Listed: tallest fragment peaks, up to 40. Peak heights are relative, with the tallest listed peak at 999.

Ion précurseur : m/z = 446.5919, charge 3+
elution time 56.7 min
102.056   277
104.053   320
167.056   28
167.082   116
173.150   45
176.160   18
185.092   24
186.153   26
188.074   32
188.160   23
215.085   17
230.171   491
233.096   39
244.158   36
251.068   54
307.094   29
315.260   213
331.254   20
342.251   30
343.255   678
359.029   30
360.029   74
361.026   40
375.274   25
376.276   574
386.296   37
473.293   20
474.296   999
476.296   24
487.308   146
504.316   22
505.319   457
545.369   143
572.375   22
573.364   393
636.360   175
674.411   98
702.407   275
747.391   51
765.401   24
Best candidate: (+229.16)-LMVEMEK(+229.16), 99%
PTMs: a TMT 6/10/11-plex tag on the N-terminus and a TMT 6/10/11-plex tag on K7
Chemical formula: C53[13C]8H106N10[15N]2O16S2
Precursor error: +2.9 ppm
Matched intensity: 87%
Protein's organism: Mus musculus
Measured neutral mass: 1336.754 Da
Order not shown by the fragments: none
Explained peaks: [(474.296, "b2"), (343.255, "b1"), (376.276, "y1"), (230.171, "whole tag"), (505.319, "y2"), (573.364, "b3"), (104.053, "imm M"), (102.056, "imm E"), (702.407, "b4"), (315.260, "a1"), (636.360, "y3"), (487.308, "y2-H2O"), (545.369, "a3"), (674.411, "a4"), (747.391, "y4-H2O"), (244.158, "y2-H2O++"), (765.401, "y4")]

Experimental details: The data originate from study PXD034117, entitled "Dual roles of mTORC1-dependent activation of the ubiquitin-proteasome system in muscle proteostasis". The origin of the sample is Mus musculus. Experimental condition: material: skeletal muscle. Proteolytic enzyme: trypsin. Instrument: Q Exactive HF.